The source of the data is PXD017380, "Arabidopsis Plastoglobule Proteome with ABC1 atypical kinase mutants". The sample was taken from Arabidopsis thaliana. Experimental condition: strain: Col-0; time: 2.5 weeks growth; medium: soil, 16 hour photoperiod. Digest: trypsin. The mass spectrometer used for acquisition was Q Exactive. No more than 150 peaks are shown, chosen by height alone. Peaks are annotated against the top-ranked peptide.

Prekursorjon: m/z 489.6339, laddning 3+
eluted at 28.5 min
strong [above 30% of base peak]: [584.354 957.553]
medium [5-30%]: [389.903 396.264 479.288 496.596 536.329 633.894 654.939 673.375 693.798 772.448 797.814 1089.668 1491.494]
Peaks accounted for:
mz,ion
389.903,y(9)(3+)
479.288,b(8)(2+)
584.354,y(9)(2+)
633.894,y(10)(2+)
673.375,y(5)
772.448,y(6)
957.553,y(7)
Possible identities:
1) VTVPLK(cam)VYHVVR, fairly confident, 90%
Mods: carbamidomethylation on K6 | Elemental formula: C69H115N19O16 | Calculated monoisotopic mass: 1465.8769 Da | Organism: Arabidopsis thaliana